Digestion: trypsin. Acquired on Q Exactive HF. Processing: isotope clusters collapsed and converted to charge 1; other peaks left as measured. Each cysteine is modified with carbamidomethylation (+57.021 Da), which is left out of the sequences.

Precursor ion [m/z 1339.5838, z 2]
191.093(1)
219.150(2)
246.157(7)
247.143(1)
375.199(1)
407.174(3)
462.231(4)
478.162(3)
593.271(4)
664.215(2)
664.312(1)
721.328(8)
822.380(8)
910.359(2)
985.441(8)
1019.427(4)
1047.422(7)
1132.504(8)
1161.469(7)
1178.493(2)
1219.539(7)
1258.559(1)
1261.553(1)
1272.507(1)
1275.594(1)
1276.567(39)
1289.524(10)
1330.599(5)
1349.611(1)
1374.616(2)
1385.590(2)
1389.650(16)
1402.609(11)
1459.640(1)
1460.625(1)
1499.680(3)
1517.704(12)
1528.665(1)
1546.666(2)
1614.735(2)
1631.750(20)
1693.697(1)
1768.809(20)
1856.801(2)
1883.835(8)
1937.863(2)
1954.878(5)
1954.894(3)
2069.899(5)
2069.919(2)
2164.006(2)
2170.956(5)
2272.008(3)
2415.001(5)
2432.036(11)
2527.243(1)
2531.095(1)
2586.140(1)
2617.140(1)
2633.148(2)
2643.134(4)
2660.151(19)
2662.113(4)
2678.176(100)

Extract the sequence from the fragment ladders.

Taking the precursor at m/z 1339.5838 with its charge of 2+, we get a neutral mass of 2677.153 Da.

y series, C-terminal end first, starting from the mass of water plus a proton (19.018):
y2 246.157: +227.139 = maybe A + R, or L/I + N, or Q + V; order not shown
y3 375.199: +129.042 = E
y4 462.231: +87.032 = S
y5 593.271: +131.040 = M
y6 664.312: +71.041 = A
y7 721.328: +57.016 = G
y8 822.380: +101.052 = T
y9 985.441: +163.061 = Y
y10 1132.504: +147.063 = F
y11 1219.539: +87.035 = S
y12 1276.567: +57.028 = G
y13 1389.650: +113.083 = L/I
y14 1517.704: +128.054 = Q
y15 1631.750: +114.046 = N
y16 1768.809: +137.059 = H
y17 1883.835: +115.026 = D
y18 1954.878: +71.043 = A
y19 2069.899: +115.021 = D
y20 2170.956: +101.057 = T
y21 2272.008: +101.052 = T
y22 2432.036: +160.028 = C(+57.02)
y23 2531.095: +99.059 = V
From the last y ion to the whole peptide (MH+): 147.07 = F

Beginning at a proton (1.007), read the b ions from the N-terminus:
b2 247.143: +246.136 = maybe F + V; order not shown
b3 407.174: +160.031 = C(+57.02)
b ion 910.359: +503.185 = a gap, not read here
b ion 1047.422: +137.063 = H
b ion 1161.469: +114.047 = N
b ion 1289.524: +128.055 = Q
b ion 1402.609: +113.085 = L/I
b ion 1459.640: +57.031 = G
b ion 1546.666: +87.026 = S
b ion 1856.801: +310.135 = maybe F + Y; order not shown

Sequence with mass gaps: FVCTTDADHNQLGSFYTGAMSE[227.139 Da]. Read L as L or I.

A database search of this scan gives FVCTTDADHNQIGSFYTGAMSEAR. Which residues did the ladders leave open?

227.139: AR, 227.138 by calculation
Total: 2677.154 Da calculated, 2677.153 Da from the precursor.

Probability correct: 99%
Annotated peaks: 2678.176 = p | 1276.567 = y12 | 1768.809 = y16 | 1631.750 = y15 | 1389.650 = y13 | 1517.704 = y14 | 2432.036 = y22 | 1402.609 = b12 | 1289.524 = b11 | 985.441 = y9 | 822.380 = y8 | 1883.835 = y17 | 721.328 = y7 | 1132.504 = y10 | 1161.469 = b10 | 1219.539 = y11 | 246.157 = y2 | 1047.422 = b9 | 2170.956 = y20 | 2069.899 = y19 | 2415.001 = b22-H2O | 1330.599 = p-H2O 2+ | 1954.878 = y18 | 462.231 = y4 | 1019.427 = a9 | 593.271 = y5 | 407.174 = b3 | 2272.008 = y21 | 1499.680 = y14-H2O | 478.162 = CTTD internal | 1614.735 = y15-NH3 | 1937.863 = y18-NH3 | 1856.801 = b16 | 219.150 = a2 | 910.359 = b8 | 1374.616 = a12 | 1546.666 = b14 | 1385.590 = b12-NH3 | 1459.640 = b13 | 247.143 = b2 | 375.199 = y3 | 2531.095 = y23 | 1528.665 = b14-H2O | 1258.559 = y12-H2O | 1272.507 = b11-NH3 | 664.312 = y6